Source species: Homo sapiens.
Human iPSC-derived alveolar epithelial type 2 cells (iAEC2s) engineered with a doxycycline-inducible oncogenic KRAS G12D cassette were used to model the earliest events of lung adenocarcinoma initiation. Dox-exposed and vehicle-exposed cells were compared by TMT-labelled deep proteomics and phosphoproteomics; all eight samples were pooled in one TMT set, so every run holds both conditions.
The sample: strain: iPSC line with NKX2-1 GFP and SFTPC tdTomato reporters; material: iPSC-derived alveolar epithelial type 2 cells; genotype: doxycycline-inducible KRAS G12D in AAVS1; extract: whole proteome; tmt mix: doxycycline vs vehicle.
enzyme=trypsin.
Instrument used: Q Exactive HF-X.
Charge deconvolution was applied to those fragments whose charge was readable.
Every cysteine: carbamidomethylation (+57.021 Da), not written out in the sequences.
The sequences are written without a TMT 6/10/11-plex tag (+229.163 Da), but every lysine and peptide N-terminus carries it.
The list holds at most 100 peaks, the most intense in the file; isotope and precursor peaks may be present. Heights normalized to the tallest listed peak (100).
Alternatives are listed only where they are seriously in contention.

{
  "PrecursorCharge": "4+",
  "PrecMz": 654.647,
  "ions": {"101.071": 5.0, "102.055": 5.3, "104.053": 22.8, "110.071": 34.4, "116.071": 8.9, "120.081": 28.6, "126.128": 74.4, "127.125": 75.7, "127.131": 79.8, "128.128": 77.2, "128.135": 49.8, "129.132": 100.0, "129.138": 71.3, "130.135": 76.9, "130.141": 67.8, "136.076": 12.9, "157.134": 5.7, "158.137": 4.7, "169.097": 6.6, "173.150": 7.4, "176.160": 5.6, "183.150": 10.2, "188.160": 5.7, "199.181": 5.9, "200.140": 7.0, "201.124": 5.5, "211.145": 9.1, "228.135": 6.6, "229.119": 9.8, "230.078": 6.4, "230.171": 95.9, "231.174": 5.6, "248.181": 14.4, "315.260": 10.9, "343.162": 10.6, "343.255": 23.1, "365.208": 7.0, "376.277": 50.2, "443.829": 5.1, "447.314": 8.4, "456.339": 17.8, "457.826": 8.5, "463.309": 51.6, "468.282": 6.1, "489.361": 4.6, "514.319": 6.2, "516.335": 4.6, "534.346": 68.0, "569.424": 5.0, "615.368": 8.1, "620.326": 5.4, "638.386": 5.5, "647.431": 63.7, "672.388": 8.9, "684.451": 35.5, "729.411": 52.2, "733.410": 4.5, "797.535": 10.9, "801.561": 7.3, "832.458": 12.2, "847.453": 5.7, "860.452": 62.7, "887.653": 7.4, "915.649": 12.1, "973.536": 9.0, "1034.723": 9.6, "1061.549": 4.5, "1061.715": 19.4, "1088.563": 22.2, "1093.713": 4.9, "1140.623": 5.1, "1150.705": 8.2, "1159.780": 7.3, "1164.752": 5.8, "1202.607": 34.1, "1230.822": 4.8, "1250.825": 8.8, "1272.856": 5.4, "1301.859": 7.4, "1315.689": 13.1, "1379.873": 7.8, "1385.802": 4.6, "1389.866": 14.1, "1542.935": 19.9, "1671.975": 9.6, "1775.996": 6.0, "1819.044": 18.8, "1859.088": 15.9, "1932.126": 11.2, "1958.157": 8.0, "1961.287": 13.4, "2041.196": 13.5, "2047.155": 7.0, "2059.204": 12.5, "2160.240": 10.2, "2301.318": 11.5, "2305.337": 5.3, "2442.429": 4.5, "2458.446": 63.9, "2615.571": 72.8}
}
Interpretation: LILDIFEYECKKK (high)
Modified residues: only the fixed ones
Chemical formula: C111[13C]16H207N21[15N]4O30S
Monoisotopic mass: 2614.5580 Da
Explained intensity: 55%
Protein match: Adhesion G protein-coupled receptor F5 (ADGRF5, Q8IZF2)
Residues: 352-364
Measured neutral mass: 2614.559 Da
Order not shown by the fragments: C10-K12
Labelled peaks: 102.055 immonium E, 120.081 immonium F, 126.128 reporter ion, 127.125 reporter ion, 127.131 reporter ion, 128.128 reporter ion, 128.135 reporter ion, 129.132 reporter ion, 129.138 reporter ion, 130.135 reporter ion, 130.141 reporter ion, 136.076 immonium Y, 230.171 intact tag, 231.174 intact tag 13C, 315.260 a1, 343.255 b1, 376.277 y1, 456.339 b2, 569.424 b3, 684.451 b4, 797.535 b5, 1250.825 y4, 1379.873 y5, 1542.935 y6, 1671.975 y7, 1819.044 y8, 1932.126 y9, 2047.155 y10, 2160.240 y11, 2615.571 parent